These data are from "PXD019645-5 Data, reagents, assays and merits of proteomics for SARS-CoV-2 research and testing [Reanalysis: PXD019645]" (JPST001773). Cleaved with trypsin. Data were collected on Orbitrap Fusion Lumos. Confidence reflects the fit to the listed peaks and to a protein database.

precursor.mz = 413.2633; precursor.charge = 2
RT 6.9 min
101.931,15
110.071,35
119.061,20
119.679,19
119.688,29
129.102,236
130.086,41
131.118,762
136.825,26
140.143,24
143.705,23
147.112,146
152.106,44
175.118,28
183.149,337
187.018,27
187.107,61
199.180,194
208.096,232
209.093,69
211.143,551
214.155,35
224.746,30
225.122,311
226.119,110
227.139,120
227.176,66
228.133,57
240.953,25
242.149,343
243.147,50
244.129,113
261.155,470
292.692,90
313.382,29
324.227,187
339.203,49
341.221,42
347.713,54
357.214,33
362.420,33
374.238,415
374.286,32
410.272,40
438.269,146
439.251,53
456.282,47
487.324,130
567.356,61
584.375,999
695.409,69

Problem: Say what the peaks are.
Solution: {"147.112": "y1", "261.155": "y2", "374.238": "y3", "487.324": "y4", "584.375": "y5", "292.692": "y5²⁺", "242.149": "b2", "339.203": "b3", "129.102": "y1-H2O", "130.086": "y1-NH3", "243.147": "y2-H2O", "244.129": "y2-NH3", "357.214": "y3-NH3", "695.409": "y6-NH3", "225.122": "b2-NH3", "214.155": "a2", "183.149": "int PL-CO", "199.180": "int LL-CO", "211.143": "int PL", "226.119": "int QP", "227.176": "int LL", "228.133": "int LN", "324.227": "int PLL", "438.269": "int PLLN"}

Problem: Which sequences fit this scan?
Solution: LQPLLNK (0.98)

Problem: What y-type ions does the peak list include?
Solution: y1, y2, y3, y4 and y5.

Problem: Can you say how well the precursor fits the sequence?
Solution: Referenced to the computed m/z of 413.2633, the error is +0.1 ppm.

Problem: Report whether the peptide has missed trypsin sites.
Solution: There are none.